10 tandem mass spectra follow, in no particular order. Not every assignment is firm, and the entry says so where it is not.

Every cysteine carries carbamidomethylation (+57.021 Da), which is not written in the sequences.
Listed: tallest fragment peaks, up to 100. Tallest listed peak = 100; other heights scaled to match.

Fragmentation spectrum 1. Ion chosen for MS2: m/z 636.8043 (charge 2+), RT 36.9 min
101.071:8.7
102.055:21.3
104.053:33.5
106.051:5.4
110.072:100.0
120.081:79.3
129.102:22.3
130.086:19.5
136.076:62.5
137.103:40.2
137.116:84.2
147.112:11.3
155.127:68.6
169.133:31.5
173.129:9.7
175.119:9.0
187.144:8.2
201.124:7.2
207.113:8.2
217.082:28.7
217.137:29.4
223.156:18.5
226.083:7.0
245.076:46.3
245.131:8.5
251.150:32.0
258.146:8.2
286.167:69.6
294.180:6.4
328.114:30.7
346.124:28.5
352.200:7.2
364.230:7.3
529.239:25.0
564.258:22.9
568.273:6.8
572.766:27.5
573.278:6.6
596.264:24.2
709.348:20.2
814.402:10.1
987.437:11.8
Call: DETIHIYDMK[Label:13C(6)15N(2)] [confident, 99%]
Peaks accounted for:
Imm-H	110.072
y1-H2O+	137.116
y2+	286.167
y1+	155.127
Imm-Y	136.076
b2+	245.076
Imm-M	104.053
internal IH	251.150
b3-H2O+	328.114
a2+	217.082
b3+	346.124
internal HIYD	529.239
b5+	596.264
y4+	564.258
Imm-E	102.055
b6+	709.348
internal IH-CO	223.156
b8+	987.437
y6+	814.402
internal TIH	352.200
a5+	568.273

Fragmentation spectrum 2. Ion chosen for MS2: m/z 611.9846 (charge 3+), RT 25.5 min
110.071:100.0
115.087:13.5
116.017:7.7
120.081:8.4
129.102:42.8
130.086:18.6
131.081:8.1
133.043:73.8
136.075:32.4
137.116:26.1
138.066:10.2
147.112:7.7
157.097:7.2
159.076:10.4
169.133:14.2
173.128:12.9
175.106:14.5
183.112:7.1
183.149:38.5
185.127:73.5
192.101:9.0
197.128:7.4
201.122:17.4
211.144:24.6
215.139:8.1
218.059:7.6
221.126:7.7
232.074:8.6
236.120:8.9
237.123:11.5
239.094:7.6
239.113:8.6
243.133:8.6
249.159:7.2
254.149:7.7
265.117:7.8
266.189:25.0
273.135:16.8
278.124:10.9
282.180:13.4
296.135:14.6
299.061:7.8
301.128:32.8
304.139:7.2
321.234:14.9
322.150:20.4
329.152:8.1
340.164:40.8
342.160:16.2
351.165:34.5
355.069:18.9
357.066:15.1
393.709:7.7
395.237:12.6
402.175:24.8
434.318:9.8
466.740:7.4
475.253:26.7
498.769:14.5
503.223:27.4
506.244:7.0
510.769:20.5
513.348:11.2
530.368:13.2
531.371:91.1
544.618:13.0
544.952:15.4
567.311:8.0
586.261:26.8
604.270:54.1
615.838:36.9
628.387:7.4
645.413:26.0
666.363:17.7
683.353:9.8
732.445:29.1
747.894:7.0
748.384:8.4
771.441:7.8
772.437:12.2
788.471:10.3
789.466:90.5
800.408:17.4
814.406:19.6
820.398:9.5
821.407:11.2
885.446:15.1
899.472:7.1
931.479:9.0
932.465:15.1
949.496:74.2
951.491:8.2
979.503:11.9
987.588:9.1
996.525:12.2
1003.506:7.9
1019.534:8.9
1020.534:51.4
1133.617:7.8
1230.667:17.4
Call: TTHYTPLACGSNPLK[Label:13C(6)15N(2)]R[Label:13C(6)15N(4)] [confident, 99%]
Peaks accounted for:
Imm-H	110.071
y4+	531.371
y7+	789.466
y8+	949.496
Imm-C(cam)	133.043
y1+	185.127
b5+	604.270
y9+	1020.534
b3+	340.164
internal PL-CO	183.149
y11++	615.838
b6++	351.165
internal HY	301.128
Imm-Y	136.075
y6+	732.445
b4+	503.223
b5-H2O+	586.261
y8++	475.253
y5+	645.413
y4++	266.189
internal THY	402.175
internal PL	211.144
y9++	510.769
b3-H2O+	322.150
b7+	814.406
y12++	666.363
y11+	1230.667
internal HY-CO	273.135
b6-H2O++	342.160
y14+++ isotope	544.952
b8+	885.446
y8-NH3+	932.465
y2+	321.234
a2+	175.106
internal PLA	282.180
y14+++	544.618
y7++	395.237
y7-NH3+	772.437
internal YT-CO	237.123
y3+	434.318
y8-H2O+	931.479
internal AC	232.074
internal TH	239.113
y10++	567.311
y9-NH3+	1003.506
internal YT	265.117
y10+	1133.617
internal CG	218.059
y8-NH3++	466.740
y5-NH3+	628.387
y13++	747.894

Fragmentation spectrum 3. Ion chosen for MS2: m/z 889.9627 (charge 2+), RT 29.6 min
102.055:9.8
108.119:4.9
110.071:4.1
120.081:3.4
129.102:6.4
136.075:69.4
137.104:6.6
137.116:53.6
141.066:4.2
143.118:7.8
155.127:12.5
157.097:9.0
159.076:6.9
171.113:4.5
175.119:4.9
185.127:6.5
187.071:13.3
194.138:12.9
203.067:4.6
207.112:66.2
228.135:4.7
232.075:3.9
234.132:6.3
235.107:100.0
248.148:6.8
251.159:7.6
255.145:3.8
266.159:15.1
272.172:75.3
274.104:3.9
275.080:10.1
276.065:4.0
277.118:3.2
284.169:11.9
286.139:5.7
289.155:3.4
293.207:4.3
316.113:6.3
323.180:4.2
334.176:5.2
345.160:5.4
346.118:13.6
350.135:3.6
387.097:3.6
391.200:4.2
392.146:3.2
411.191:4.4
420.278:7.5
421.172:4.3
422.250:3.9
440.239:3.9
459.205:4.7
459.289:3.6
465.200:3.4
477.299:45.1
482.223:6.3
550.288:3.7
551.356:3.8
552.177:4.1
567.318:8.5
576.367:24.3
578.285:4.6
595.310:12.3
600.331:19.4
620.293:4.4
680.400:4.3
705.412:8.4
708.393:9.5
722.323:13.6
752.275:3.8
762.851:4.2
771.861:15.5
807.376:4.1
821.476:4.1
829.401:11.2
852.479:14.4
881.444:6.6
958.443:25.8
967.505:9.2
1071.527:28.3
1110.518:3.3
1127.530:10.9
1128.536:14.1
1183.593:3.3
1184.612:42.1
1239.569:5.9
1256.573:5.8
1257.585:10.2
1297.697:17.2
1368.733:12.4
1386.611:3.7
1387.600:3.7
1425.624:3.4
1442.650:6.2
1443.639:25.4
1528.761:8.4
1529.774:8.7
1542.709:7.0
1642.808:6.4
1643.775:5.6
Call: K[Label:13C(6)15N(2)]NCAILIENDQSISR[Label:13C(6)15N(4)] [confident, 99%]
Peaks accounted for:
y10+	1184.612
y9+	1071.527
y8+	958.443
y5+	600.331
y11+	1297.697
internal NCA	346.118
y12+	1368.733
b5+	595.310
y7+	829.401
Imm-E	102.055
b6+	708.393
y13+ isotope	1529.774
a5+	567.318
y13+	1528.761
b2+	251.159
prec-NH3++	881.444
y1+	185.127
y14+	1642.808
b2-NH3+	234.132
b4+	482.223
internal CAI	345.160
b5-NH3+	578.285
b3+	411.191
a6+	680.400
b7+	821.476
b4-NH3+	465.200

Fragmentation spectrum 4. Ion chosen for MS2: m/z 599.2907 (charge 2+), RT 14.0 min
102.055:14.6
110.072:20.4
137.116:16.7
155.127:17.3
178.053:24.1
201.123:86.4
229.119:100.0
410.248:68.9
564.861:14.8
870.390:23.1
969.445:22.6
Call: VEVSEDEPASK[Label:13C(6)15N(2)] [fairly confident, 90%]
Peaks accounted for:
b2+	229.119
a2+	201.123
y4+	410.248
y8+	870.390
y9+	969.445
y1+	155.127
y1-H2O+	137.116
Imm-E	102.055

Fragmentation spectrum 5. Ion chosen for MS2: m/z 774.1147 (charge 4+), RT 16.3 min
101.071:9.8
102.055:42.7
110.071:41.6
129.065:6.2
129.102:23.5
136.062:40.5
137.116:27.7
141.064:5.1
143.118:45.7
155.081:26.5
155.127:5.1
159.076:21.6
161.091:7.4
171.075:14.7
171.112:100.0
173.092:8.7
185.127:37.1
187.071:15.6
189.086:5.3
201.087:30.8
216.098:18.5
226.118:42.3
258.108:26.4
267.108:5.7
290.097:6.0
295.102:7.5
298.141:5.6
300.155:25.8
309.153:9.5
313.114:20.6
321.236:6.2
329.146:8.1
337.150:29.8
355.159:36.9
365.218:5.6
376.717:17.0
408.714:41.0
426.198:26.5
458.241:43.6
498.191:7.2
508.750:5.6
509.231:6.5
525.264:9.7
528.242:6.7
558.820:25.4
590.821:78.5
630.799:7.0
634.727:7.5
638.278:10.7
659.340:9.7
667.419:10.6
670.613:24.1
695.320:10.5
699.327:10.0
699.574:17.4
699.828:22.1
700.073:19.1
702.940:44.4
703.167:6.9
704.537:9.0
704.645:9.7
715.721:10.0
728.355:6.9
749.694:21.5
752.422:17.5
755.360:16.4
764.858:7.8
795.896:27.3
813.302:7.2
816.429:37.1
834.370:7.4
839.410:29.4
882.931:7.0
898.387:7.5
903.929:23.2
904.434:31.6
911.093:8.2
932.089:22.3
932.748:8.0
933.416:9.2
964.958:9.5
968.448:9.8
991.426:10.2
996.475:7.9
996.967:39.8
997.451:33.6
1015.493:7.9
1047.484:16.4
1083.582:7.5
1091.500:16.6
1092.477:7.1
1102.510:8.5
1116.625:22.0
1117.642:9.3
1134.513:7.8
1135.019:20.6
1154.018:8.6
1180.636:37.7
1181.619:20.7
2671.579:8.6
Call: VAEPGAEATSSTGEESGSEHPPAVPM[Oxidation]HNK[Label:13C(6)15N(2)]R[Label:13C(6)15N(4)] [fairly confident, 95%]
Peaks accounted for:
b2+	171.112
y10++	590.821
a2+	143.118
y7++	458.241
Imm-E	102.055
internal PGA	226.118
Imm-H	110.071
y6++	408.714
y18++	996.967
y10+	1180.636
y1+	185.127
y6+	816.429
internal AEPG	355.159
y16++ isotope	904.434
y15++	839.410
y14++	795.896
internal PGAEA	426.198
internal GAE	258.108
b3+	300.155
y10-CH4SO++	558.820
y16++	903.929
y27+++	932.089
y21++ isotope	1135.019
y6-CH4SO+	752.422
y6-CH4SO++	376.717
y19++	1047.484
y17++	968.448
y11++	659.340
b6+	525.264
y18-CH4SO++	964.958
internal GAEA	329.146
y19-CH4SO++	1015.493
y21++	1134.513
y9+	1083.582
y2+	321.236
internal PPAV	365.218

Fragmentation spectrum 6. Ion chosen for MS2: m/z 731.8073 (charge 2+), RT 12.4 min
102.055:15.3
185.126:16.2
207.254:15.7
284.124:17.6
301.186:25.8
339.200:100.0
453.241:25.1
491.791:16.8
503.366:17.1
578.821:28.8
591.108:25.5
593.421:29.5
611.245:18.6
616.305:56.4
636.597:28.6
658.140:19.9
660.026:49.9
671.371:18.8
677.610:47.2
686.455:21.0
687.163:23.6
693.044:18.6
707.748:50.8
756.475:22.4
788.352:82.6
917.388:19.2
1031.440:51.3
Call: ASGSENEGDYNPGR[Label:13C(6)15N(4)] [confident, 99%]
Peaks accounted for:
y3+	339.200
y7+	788.352
y5+	616.305
y9+	1031.440
y4+	453.241
y8+	917.388
y1+	185.126
Imm-E	102.055

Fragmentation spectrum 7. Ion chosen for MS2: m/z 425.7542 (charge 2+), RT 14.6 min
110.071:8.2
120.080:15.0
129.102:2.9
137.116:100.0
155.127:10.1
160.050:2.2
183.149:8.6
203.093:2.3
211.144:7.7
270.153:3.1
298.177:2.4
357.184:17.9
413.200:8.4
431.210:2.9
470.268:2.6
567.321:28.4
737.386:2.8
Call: K[Label:13C(6)15N(2)]FPDVTK[Label:13C(6)15N(2)] [confident, 99%]
Peaks accounted for:
y1-H2O+	137.116
y5+	567.321
Imm-F	120.080
y1+	155.127
internal PDVT	413.200
y4+	470.268

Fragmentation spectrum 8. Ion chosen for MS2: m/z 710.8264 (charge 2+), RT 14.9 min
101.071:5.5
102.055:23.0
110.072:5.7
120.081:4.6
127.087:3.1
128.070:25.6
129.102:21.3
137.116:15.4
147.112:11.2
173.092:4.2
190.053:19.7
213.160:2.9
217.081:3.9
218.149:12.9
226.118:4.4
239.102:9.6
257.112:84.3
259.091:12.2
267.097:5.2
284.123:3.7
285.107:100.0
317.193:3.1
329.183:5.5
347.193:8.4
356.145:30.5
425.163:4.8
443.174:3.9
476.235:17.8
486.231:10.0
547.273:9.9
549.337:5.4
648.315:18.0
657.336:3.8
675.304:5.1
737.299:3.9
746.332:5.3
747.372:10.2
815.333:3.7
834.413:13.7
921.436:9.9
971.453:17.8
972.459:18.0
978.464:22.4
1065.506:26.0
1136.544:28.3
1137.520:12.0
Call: [Delta:H(2)C(2)]-EEASGSSVTAEEAK [fairly confident, 85%]
Peaks accounted for:
b2+	285.107
a2+	257.112
b3+	356.145
y12+	1136.544
y11+	1065.506
a1+	128.070
Imm-E	102.055
y10+	978.464
y1-H2O+	129.102
y6+	648.315
y4+	476.235
y8+	834.413
y2+	218.149
internal EE	259.091
y1+	147.112
y5+	547.273
y9+	921.436
y3+	347.193
y3-H2O+	329.183
b2-H2O+	267.097
b4-H2O+	425.163
internal TA	173.092
b4+	443.174

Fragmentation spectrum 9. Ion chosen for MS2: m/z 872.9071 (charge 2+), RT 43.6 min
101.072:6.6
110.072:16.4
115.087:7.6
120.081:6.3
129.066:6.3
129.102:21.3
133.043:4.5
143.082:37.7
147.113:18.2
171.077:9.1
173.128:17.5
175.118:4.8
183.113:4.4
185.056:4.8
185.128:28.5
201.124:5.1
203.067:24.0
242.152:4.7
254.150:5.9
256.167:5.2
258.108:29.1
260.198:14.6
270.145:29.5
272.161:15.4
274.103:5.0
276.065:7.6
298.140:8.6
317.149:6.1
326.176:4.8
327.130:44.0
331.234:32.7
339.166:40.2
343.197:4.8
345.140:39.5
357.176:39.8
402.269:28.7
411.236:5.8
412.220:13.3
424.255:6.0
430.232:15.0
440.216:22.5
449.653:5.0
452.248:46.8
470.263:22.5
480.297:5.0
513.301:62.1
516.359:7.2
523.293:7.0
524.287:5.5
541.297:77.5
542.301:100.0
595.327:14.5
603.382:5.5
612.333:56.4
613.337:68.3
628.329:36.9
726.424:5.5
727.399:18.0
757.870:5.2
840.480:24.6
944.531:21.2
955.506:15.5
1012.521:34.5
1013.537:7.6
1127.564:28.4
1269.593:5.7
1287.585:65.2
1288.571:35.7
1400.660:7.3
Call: AADSICDGDLVDSQIR[Label:13C(6)15N(4)] [confident, 99%]
Peaks accounted for:
y11+	1287.585
y4+	513.301
b4-H2O+	327.130
b4+	345.140
b2+	143.082
y5+	628.329
y9+	1012.521
b3+	258.108
y1+	185.128
y10+	1127.564
y7+	840.480
b5-H2O+	440.216
y6+	727.399
y8+	955.506
a2+	115.087
y12+	1400.660
Imm-Q	101.072
internal ADS	274.103
Imm-C(cam)	133.043

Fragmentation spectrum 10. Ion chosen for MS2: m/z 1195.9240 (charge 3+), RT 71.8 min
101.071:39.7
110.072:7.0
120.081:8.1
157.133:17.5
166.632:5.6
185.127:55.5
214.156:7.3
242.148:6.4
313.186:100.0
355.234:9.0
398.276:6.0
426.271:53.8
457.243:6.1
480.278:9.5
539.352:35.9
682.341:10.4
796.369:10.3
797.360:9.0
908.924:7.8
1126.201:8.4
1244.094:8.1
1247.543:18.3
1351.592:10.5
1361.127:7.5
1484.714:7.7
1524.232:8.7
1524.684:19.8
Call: ALQLILDVLNPETSEDENDR[Label:13C(6)15N(4)]VVVTDDSDER[Label:13C(6)15N(4)]R[Label:13C(6)15N(4)] [tentative, 60%]
Peaks accounted for:
b3+	313.186
b2+	185.127
b4+	426.271
Imm-Q	101.071
b5+	539.352
a2+	157.133
y23-H2O++	1351.592
y5+	682.341
y3+	480.278
internal LQL	355.234
y6+	797.360
y26++	1524.232
y15-H2O++	908.924
internal LQ-CO	214.156
internal LQ	242.148
a4+	398.276

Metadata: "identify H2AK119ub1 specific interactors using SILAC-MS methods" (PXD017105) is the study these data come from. The sample originates from Homo sapiens. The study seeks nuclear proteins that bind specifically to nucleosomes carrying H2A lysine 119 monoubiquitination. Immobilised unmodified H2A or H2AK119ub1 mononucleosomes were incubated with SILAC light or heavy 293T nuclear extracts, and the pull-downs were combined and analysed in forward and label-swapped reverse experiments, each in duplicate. The sample: strain: HEK293T; material: nuclear extract pull-down; extract: mononucleosome pull-down, in-gel digest; bait: H2AK119ub1 mononucleosome and unmodified H2A mononucleosome mixed. The proteins underwent trypsin digestion. Instrument: Q Exactive (fragmentation by HCD).